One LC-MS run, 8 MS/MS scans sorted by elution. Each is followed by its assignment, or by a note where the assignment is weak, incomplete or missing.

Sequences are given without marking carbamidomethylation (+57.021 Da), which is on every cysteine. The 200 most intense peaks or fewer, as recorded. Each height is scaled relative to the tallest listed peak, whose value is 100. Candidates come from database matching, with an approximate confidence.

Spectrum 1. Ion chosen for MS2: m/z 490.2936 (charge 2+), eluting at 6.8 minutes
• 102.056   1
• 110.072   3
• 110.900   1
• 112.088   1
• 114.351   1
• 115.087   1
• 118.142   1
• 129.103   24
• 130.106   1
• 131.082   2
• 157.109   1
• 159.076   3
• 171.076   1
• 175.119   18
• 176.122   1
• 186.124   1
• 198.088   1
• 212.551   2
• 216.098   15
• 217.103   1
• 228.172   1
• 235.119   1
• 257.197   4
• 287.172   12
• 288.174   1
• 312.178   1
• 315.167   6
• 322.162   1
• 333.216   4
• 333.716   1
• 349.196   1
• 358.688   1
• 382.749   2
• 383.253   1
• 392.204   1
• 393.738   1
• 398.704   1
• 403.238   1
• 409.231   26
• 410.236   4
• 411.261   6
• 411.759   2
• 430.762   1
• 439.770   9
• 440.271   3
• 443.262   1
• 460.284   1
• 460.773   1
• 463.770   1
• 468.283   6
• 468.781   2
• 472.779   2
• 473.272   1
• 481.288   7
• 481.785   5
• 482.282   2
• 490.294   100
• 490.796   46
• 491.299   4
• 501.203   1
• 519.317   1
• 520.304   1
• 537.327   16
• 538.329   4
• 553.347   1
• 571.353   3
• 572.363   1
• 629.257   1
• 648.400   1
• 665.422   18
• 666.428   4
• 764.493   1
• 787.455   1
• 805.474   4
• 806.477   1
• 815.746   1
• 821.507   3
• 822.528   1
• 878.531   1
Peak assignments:
110.072	imm. H
112.088	imm. R-NH3
157.109	y1-H2O
175.119	y1
176.122	y1 iso1
312.178	y2
392.204	y3-NH3
403.238	b7²⁺
409.231	y3
410.236	y3 iso1
430.762	y7-H2O²⁺
439.770	y7²⁺
440.271	y7²⁺ iso1
481.288	prec-H2O²⁺
481.785	prec-H2O²⁺ iso1
490.294	prec²⁺
490.796	prec²⁺ iso1
491.299	prec²⁺ iso2
553.347	b5-H2O
571.353	b5
787.455	b7-H2O
805.474	b7
806.477	b7 iso1
878.531	y7
Possible identities:
1. TIRISPHR	35%
Measured neutral mass: 978.573 Da

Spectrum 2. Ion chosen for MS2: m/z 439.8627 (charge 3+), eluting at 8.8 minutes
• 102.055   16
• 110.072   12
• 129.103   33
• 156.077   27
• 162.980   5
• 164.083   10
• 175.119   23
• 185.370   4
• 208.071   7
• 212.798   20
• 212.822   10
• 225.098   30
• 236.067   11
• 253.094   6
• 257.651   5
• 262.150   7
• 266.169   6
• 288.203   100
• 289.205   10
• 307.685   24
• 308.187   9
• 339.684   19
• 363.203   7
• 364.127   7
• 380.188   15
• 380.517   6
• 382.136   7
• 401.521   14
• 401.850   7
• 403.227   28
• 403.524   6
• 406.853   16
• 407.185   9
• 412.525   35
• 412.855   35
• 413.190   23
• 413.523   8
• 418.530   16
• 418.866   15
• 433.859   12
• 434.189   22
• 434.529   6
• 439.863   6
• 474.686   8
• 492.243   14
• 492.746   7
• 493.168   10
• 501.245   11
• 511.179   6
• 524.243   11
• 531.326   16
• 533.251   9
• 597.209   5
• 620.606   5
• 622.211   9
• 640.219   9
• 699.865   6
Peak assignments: none made
Possible identities: unidentified
Measured neutral mass: 1316.566 Da

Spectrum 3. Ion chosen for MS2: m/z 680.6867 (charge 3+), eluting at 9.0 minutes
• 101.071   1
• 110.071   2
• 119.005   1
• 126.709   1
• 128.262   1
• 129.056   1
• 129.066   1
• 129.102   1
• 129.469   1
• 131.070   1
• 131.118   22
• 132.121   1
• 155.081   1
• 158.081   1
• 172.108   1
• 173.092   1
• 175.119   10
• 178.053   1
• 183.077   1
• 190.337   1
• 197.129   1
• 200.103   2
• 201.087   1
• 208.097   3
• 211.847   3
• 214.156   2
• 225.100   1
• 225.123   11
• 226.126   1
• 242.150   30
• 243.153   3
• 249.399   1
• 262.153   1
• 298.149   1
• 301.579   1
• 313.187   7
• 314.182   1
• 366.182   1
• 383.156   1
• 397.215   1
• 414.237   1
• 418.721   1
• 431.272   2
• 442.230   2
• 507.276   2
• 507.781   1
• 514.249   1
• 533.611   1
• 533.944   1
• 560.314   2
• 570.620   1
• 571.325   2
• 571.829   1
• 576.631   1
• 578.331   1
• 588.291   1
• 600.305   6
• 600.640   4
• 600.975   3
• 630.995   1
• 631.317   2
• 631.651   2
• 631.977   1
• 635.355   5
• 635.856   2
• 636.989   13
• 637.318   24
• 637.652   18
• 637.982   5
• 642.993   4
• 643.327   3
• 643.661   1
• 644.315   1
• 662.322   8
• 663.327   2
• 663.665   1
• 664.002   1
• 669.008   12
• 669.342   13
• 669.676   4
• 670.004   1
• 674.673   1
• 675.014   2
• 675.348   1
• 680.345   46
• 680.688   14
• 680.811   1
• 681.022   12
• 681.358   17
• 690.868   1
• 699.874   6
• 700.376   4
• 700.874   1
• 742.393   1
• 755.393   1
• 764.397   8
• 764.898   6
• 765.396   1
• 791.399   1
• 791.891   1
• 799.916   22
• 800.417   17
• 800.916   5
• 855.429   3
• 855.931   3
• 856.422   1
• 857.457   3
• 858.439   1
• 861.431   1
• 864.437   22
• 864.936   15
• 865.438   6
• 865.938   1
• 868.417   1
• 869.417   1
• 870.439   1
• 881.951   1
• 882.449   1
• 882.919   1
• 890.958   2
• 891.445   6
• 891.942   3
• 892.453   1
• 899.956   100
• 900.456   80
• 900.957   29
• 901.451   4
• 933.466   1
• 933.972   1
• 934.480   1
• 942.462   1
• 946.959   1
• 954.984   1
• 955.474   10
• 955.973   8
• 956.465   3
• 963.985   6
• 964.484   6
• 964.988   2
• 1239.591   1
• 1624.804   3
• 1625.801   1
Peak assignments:
101.071	imm. Q
172.108	int QA-CO
173.092	int AE-CO
175.119	y1
183.077	int AE-H2O
200.103	int QA
201.087	int AE
214.156	a2
225.123	b2-NH3
226.126	b2-NH3 iso1
242.150	b2
243.153	b2 iso1
313.187	b3
414.237	a4
431.272	y3
442.230	b4
507.276	y8²⁺
507.781	y8²⁺ iso1
560.314	y4
571.325	y9²⁺
571.829	y9²⁺ iso1
576.631	y14³⁺
600.305	y15³⁺
600.640	y15³⁺ iso1
600.975	y15³⁺ iso2
635.355	y10²⁺
635.856	y10²⁺ iso1
642.993	y16³⁺
643.327	y16³⁺ iso1
643.661	y16³⁺ iso2
675.014	prec-NH3³⁺
675.348	prec-NH3³⁺ iso1
680.688	prec³⁺
681.022	prec³⁺ iso1
681.358	prec³⁺ iso2
690.868	y11-H2O²⁺
699.874	y11²⁺
700.376	y11²⁺ iso1
700.874	y11²⁺ iso2
755.393	y12-H2O²⁺
764.397	y12²⁺
764.898	y12²⁺ iso1
765.396	y12²⁺ iso2
791.399	y13-NH3²⁺
799.916	y13²⁺
800.417	y13²⁺ iso1
800.916	y13²⁺ iso2
855.429	y14-H2O²⁺
855.931	y14-H2O²⁺ iso1
864.437	y14²⁺
864.936	y14²⁺ iso1
865.438	y14²⁺ iso2
865.938	y14²⁺ iso3
890.958	y15-H2O²⁺
891.445	y15-NH3²⁺
891.942	y15-NH3²⁺ iso1
899.956	y15²⁺
900.456	y15²⁺ iso1
900.957	y15²⁺ iso2
901.451	y15²⁺ iso3
933.466	b16²⁺
933.972	b16²⁺ iso1
934.480	b16²⁺ iso2
954.984	y16-H2O²⁺
955.474	y16-NH3²⁺
955.973	y16-NH3²⁺ iso1
963.985	y16²⁺
964.484	y16²⁺ iso1
964.988	y16²⁺ iso2
Possible identities:
1. LQAEAEEQKRPAEEQKR	99%
Formula: C84H142N28O31 | Calculated monoisotopic mass: 2039.0396 Da | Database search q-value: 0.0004 | Measured neutral mass: 2039.038 Da

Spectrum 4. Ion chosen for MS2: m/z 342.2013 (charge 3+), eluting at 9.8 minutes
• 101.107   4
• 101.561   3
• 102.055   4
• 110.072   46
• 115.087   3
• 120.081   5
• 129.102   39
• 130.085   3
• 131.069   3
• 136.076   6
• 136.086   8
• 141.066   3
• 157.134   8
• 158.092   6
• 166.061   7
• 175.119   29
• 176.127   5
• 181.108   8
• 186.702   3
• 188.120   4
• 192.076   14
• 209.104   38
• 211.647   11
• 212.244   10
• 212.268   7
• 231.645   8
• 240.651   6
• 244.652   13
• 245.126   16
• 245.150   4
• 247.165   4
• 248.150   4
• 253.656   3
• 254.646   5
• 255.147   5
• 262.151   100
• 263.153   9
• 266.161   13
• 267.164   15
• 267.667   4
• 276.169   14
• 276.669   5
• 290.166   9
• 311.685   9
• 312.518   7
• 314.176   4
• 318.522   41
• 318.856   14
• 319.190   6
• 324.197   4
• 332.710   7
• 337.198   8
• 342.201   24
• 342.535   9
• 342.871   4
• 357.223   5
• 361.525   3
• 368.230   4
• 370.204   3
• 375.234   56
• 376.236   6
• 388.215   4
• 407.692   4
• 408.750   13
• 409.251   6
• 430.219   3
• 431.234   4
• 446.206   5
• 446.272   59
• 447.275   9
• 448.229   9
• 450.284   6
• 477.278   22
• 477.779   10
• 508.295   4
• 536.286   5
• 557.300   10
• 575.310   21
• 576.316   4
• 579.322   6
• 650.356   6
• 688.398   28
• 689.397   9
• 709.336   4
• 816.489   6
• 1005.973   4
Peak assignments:
101.107	imm. K
102.055	imm. E
110.072	imm. H
158.092	y1-NH3
175.119	y1
181.108	a2
188.120	y3²⁺
209.104	b2
245.126	y2-NH3
262.151	y2
263.153	y2 iso1
266.161	int HK
290.166	b5²⁺
318.522	y8³⁺
318.856	y8³⁺ iso1
319.190	y8³⁺ iso2
337.198	b3
342.201	prec³⁺
342.535	prec³⁺ iso1
342.871	prec³⁺ iso2
357.223	y3-H2O
375.234	y3
376.236	y3 iso1
408.750	y7²⁺
409.251	y7²⁺ iso1
446.272	y4
447.275	y4 iso1
450.284	b4
477.278	y8²⁺
477.779	y8²⁺ iso1
557.300	y5-H2O
575.310	y5
576.316	y5 iso1
579.322	b5
650.356	b6
688.398	y6
689.397	y6 iso1
816.489	y7
Possible identities:
1. AHKLEAISR	99%
Formula: C44H77N15O13 | Calculated monoisotopic mass: 1023.5825 Da | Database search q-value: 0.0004 | Measured neutral mass: 1023.582 Da

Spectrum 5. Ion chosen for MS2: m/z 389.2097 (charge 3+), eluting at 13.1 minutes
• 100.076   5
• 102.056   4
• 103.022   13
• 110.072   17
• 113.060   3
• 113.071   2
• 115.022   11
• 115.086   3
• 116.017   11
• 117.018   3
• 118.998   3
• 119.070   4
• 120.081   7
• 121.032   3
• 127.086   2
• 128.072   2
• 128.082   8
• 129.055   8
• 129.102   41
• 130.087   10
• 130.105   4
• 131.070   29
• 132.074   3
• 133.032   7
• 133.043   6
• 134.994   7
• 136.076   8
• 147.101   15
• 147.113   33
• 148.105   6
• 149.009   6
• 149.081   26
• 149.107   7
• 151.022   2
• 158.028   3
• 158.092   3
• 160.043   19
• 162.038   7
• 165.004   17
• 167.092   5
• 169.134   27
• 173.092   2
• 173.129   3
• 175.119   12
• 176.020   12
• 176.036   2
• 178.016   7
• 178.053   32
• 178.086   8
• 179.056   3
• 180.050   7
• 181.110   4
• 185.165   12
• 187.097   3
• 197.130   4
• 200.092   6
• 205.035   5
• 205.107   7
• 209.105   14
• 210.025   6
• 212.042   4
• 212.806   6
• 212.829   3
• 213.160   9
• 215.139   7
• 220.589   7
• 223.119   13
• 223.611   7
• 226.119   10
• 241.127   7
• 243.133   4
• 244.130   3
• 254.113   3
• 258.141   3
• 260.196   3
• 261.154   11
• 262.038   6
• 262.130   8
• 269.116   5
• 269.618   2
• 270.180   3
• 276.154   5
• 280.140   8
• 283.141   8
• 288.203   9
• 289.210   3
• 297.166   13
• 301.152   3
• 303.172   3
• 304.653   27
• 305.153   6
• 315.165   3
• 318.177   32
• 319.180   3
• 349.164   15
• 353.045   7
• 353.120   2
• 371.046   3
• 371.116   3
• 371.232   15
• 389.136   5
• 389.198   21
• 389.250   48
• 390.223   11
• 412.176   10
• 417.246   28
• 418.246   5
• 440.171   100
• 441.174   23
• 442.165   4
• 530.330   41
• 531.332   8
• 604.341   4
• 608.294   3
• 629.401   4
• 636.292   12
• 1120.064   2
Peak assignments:
110.072	imm. H
129.102	y1-H2O
130.087	y1-NH3
130.105	y1-H2O iso1
133.043	imm. C(cam)
147.113	y1
181.110	a2
209.105	b2
220.589	b4²⁺
244.130	y2-NH3
261.154	y2
262.130	b3-H2O
269.116	b5²⁺
269.618	b5²⁺ iso1
270.180	int LVG
280.140	b3
301.152	y3-NH3
318.177	y3
319.180	y3 iso1
412.176	a4
417.246	y4
418.246	y4 iso1
440.171	b4
441.174	b4 iso1
530.330	y5
531.332	y5 iso1
608.294	a6
629.401	y6
636.292	b6
Possible identities:
1. HAACPVLVGNK	99%
Formula: C50H84N16O14S | Calculated monoisotopic mass: 1164.6074 Da | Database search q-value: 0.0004 | Measured neutral mass: 1164.607 Da

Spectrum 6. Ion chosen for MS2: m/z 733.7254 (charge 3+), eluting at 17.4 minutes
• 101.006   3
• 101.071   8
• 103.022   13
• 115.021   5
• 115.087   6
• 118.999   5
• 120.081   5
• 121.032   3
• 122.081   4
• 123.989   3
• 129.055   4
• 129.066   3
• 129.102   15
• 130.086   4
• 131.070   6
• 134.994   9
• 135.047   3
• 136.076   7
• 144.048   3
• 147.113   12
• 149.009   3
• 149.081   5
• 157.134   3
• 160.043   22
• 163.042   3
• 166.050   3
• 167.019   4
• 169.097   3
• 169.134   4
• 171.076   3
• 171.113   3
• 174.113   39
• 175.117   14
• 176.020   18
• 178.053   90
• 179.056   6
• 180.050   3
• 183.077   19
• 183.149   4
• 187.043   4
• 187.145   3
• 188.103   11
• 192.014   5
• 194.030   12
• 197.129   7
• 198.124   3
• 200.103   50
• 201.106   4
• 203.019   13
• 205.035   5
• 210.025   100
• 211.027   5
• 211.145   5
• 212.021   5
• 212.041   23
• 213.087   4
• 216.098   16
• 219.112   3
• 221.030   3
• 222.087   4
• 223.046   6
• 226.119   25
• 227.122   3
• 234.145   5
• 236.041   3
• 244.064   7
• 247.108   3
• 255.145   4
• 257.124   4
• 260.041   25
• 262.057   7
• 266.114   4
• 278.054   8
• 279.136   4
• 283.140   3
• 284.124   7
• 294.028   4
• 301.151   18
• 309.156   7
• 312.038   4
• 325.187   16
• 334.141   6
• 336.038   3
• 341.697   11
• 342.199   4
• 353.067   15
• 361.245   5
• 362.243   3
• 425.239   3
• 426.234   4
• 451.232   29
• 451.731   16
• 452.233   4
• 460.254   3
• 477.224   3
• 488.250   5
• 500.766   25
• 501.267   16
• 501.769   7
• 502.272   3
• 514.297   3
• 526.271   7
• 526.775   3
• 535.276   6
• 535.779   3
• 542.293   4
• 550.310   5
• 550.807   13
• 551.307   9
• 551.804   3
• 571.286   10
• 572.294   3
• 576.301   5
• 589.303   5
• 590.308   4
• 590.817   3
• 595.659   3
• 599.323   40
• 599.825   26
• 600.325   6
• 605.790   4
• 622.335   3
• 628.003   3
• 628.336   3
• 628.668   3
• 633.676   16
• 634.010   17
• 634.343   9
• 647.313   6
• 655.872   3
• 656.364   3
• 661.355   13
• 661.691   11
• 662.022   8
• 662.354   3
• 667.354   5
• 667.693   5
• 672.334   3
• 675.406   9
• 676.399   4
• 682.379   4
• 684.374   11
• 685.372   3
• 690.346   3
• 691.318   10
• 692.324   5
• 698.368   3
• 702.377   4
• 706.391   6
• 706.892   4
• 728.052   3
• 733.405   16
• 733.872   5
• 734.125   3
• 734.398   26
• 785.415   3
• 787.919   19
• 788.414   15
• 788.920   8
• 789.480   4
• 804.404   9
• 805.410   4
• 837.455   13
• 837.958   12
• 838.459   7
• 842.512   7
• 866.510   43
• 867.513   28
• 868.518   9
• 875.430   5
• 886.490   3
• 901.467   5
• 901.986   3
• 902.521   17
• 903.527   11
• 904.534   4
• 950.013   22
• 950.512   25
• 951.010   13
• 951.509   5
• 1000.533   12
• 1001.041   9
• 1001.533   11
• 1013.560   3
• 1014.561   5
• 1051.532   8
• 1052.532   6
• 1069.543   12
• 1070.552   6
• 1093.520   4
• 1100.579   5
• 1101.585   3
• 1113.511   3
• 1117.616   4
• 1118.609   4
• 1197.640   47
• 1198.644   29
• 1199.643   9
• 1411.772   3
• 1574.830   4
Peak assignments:
101.071	imm. Q
129.102	y1-H2O
130.086	y1-NH3
136.076	imm. Y
147.113	y1
183.077	b2-NH3
200.103	b2
201.106	b2 iso1
283.140	b3-H2O
284.124	b3-NH3
301.151	b3
325.187	int PQV
362.243	y3
426.234	int TPQV
488.250	int PQVY
599.323	y10²⁺
599.825	y10²⁺ iso1
600.325	y10²⁺ iso2
633.676	y16³⁺
634.010	y16³⁺ iso1
634.343	y16³⁺ iso2
655.872	y11²⁺
706.391	y12²⁺
706.892	y12²⁺ iso1
728.052	prec-NH3³⁺
787.919	y13²⁺
788.414	y13²⁺ iso1
788.920	y13²⁺ iso2
837.455	y14²⁺
837.958	y14²⁺ iso1
838.459	y14²⁺ iso2
950.013	y16²⁺
950.512	y16²⁺ iso1
951.010	y16²⁺ iso2
951.509	y16²⁺ iso3
1000.533	y17²⁺
1001.041	y17²⁺ iso1
1100.579	y9
1101.585	y9 iso1
1197.640	y10
1198.644	y10 iso1
1199.643	y10 iso2
1411.772	y12
1574.830	y13
Possible identities:
1. AQTPQVYTIPPPREQMSKK	90%
Formula: C97H159N27O29S | Calculated monoisotopic mass: 2198.1518 Da | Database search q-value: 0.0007 | Measured neutral mass: 2198.154 Da

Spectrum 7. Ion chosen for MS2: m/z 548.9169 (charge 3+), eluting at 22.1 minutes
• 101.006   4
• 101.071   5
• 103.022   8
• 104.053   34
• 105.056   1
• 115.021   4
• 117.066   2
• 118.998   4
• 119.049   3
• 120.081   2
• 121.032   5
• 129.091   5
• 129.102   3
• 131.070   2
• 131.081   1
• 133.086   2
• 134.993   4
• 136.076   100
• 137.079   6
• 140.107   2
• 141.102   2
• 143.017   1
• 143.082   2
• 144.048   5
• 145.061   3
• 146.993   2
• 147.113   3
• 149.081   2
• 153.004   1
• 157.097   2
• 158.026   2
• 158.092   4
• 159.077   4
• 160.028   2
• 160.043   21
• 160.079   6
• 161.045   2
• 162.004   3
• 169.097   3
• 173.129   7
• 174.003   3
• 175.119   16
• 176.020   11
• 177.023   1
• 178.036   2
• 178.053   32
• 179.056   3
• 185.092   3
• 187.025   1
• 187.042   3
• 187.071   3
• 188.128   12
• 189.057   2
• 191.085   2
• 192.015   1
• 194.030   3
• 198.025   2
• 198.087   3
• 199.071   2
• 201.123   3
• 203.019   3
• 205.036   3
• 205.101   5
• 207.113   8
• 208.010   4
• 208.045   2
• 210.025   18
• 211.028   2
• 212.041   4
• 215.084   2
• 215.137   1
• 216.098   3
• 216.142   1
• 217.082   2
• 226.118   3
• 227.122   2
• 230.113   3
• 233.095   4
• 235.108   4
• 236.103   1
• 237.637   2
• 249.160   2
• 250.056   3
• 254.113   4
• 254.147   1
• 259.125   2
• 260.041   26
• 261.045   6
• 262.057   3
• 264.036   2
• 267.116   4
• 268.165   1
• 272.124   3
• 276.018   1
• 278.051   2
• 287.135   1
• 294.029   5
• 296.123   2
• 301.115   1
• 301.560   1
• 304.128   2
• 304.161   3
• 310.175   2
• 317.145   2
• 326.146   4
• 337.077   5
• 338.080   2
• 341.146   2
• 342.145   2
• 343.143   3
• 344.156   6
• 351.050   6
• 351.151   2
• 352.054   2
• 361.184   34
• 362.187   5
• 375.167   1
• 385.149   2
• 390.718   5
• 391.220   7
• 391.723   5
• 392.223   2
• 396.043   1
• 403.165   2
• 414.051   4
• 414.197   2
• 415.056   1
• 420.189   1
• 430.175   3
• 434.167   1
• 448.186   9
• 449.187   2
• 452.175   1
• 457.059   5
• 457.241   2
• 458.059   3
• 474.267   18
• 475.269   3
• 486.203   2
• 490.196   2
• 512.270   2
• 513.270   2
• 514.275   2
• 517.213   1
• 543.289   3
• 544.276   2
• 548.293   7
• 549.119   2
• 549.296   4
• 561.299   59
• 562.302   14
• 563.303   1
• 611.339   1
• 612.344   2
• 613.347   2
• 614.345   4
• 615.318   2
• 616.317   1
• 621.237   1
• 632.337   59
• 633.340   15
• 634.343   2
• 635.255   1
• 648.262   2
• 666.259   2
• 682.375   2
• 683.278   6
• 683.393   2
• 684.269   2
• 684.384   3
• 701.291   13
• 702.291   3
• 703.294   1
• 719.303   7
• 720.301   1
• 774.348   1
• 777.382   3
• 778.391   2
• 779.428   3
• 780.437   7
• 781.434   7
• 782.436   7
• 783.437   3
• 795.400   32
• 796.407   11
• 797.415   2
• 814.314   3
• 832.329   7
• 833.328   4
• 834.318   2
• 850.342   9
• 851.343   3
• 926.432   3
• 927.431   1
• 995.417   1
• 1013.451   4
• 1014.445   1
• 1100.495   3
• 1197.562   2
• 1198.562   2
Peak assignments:
101.071	imm. Q
104.053	imm. M
105.056	imm. M iso1
131.081	int AS-CO
136.076	imm. Y
137.079	imm. Y iso1
157.097	int SP-CO
158.092	y1-NH3
159.077	int AS
173.129	int SL-CO
175.119	y1
185.092	int SP
187.071	int GE
198.087	int QS-H2O
201.123	int SL
205.101	a2
207.113	int YA-CO
215.084	b2-H2O
216.098	int QS
230.113	int TQ
233.095	b2
235.108	int YA
237.637	y4²⁺
254.113	int SPS-H2O
272.124	int SPS
287.135	y2-NH3
304.161	y2
317.145	int TQS
343.143	b3-H2O
344.156	y3-NH3
361.184	y3
362.187	y3 iso1
403.165	int PSSM
414.197	int TQSP
420.189	a4
430.175	b4-H2O
448.186	b4
449.187	b4 iso1
457.241	y4-NH3
474.267	y4
475.269	y4 iso1
543.289	y5-H2O
544.276	y5-NH3
561.299	y5
562.302	y5 iso1
563.303	y5 iso2
632.337	y6
633.340	y6 iso1
634.343	y6 iso2
701.291	b7-H2O
702.291	b7-H2O iso1
703.294	b7-H2O iso2
719.303	b7
720.301	b7 iso1
777.382	y7-H2O
778.391	y7-H2O iso1
795.400	y7
796.407	y7 iso1
797.415	y7 iso2
832.329	b8-H2O
833.328	b8-H2O iso1
850.342	b8
851.343	b8 iso1
926.432	y8
927.431	y8 iso1
1100.495	y10
1197.562	y11
1198.562	y11 iso1
Possible identities:
1. MTQSPSSMYASLGER	99%
Formula: C67H109N19O25S2 | Calculated monoisotopic mass: 1643.7283 Da | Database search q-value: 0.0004 | Measured neutral mass: 1643.729 Da

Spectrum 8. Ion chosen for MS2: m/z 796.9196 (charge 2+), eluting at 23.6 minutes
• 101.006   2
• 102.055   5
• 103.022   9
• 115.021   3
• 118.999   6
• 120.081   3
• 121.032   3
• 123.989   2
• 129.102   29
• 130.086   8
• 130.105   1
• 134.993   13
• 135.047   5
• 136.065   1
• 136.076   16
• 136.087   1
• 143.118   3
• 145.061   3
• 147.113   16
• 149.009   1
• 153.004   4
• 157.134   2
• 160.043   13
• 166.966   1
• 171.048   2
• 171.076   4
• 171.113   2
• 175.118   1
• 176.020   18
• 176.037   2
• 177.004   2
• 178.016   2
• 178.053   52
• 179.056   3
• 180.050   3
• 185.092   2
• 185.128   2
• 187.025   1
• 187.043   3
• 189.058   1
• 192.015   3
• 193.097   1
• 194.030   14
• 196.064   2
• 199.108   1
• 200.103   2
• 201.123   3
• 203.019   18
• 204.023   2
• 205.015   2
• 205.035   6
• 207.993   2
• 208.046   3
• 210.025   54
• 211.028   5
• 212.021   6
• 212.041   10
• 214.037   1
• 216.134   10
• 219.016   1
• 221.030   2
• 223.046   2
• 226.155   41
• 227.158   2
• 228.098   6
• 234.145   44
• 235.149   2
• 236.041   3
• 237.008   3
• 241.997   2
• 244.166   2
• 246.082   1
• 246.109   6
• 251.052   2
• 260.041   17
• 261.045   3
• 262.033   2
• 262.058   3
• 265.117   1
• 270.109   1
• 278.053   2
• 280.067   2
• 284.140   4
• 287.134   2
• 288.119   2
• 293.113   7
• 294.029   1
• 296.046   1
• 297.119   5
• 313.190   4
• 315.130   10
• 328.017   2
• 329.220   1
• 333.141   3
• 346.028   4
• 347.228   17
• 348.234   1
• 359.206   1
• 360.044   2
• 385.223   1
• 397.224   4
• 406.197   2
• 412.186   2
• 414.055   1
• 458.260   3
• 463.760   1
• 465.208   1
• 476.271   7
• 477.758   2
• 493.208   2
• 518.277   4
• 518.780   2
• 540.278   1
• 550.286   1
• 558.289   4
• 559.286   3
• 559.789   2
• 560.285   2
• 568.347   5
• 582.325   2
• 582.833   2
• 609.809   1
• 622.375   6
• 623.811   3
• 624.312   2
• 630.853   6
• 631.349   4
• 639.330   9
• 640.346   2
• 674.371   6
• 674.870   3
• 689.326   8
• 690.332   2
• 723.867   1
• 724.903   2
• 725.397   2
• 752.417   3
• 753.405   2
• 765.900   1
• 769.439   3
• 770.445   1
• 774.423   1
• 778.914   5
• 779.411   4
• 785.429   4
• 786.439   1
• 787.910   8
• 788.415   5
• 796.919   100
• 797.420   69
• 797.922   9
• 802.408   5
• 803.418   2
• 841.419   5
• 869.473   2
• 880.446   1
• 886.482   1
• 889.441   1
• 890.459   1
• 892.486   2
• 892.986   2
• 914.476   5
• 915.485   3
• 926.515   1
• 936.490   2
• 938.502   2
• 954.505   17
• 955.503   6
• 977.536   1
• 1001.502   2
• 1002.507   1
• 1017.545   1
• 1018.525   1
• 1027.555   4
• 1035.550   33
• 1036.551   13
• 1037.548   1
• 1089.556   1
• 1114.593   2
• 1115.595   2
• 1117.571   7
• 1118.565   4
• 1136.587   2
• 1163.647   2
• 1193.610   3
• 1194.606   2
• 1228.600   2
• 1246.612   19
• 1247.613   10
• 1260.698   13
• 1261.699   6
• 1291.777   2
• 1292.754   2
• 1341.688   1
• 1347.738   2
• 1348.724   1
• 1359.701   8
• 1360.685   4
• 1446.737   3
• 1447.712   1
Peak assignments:
102.055	imm. E
129.102	y1-H2O
130.086	y1-NH3
130.105	y1-H2O iso1
136.076	imm. Y
145.061	b2
147.113	y1
216.134	y2-H2O
228.098	b3-H2O
234.145	y2
235.149	y2 iso1
246.109	b3
313.190	int SPK
315.130	b4-H2O
329.220	y3-H2O
333.141	b4
347.228	y3
348.234	y3 iso1
397.224	int PWI
406.197	int IYE
412.186	b5-H2O
458.260	y4-H2O
476.271	y4
477.758	b9²⁺
518.277	y8²⁺
518.780	y8²⁺ iso1
540.278	b6-H2O
550.286	b10-H2O²⁺
558.289	b6
560.285	int PWIY
582.325	y9²⁺
622.375	int PKPWI
623.811	b11²⁺
624.312	b11²⁺ iso1
630.853	y10²⁺
631.349	y10²⁺ iso1
639.330	y5
674.371	y11²⁺
674.870	y11²⁺ iso1
689.326	int PWIYE
690.332	int PWIYE iso1
723.867	b13²⁺
724.903	y12²⁺
752.417	y6
753.405	y13²⁺
787.910	prec-H2O²⁺
788.415	prec-H2O²⁺ iso1
796.919	prec²⁺
797.420	prec²⁺ iso1
797.922	prec²⁺ iso2
841.419	b8
926.515	a9
936.490	b9-H2O
938.502	y7
954.505	b9
955.503	b9 iso1
1017.545	y8-H2O
1018.525	y8-NH3
1035.550	y8
1036.551	y8 iso1
1037.548	y8 iso2
1117.571	b10
1118.565	b10 iso1
1163.647	y9
1228.600	b11-H2O
1246.612	b11
1247.613	b11 iso1
1260.698	y10
1261.699	y10 iso1
1341.688	b12-H2O
1347.738	y11
1359.701	b12
1446.737	b13
Possible identities:
1. SGTSPKPWIYEISK	99%
Formula: C74H113N17O22 | Calculated monoisotopic mass: 1591.8246 Da | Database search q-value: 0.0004 | Measured neutral mass: 1591.825 Da

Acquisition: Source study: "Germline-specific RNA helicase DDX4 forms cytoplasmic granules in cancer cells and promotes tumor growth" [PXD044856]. The sample originates from Homo sapiens. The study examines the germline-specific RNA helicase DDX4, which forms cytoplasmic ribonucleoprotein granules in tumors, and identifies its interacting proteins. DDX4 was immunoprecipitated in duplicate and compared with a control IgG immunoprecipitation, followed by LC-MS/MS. Immunoprecipitation with anti-DDX4 or control IgG; peptides separated on a 15 cm C18 nano-column with a 40 min gradient on Easy-nLC1200 coupled to Q Exactive HF, data-dependent top-10 HCD. The sample: treatment: control IgG immunoprecipitation; extract: immunoprecipitate. Digest: trypsin. Method used for fragmentation: HCD.